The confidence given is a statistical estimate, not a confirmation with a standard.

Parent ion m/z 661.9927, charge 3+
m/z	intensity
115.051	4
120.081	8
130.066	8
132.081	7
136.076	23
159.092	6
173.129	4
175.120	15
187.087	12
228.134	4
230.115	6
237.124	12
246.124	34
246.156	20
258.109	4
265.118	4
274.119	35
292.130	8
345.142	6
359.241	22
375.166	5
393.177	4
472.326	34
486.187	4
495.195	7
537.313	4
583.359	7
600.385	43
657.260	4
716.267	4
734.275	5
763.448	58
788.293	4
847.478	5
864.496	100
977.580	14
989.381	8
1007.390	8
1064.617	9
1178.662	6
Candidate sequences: {"SWTQDGMNSLTYQLLAR": "very high"}
Monoisotopic mass: 1982.9520 Da; Explained intensity: 86%; Bonds covered: 12 of 16; Source protein: Beta-1,4-galactosyltransferase 3 (B4GALT3, O60512); Protein positions: 313-329
Ion assignments:
136.076 → immonium Y
159.092 → immonium W
175.120 → y1
230.115 → internal TQ
237.124 → internal TY-CO
246.124 → a2
246.156 → y2
265.118 → internal TY
274.119 → b2
292.130 → internal YQ
345.142 → internal TQD
359.241 → y3
375.166 → b3
393.177 → internal TYQ
472.326 → y4
583.359 → y5-NH3
600.385 → y5
657.260 → b6-H2O
763.448 → y6
847.478 → y7-NH3
864.496 → y7
977.580 → y8
989.381 → b9-H2O
1007.390 → b9
1064.617 → y9
1178.662 → y10

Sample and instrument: The sample was sourced from Homo sapiens. Fragmented by HCD.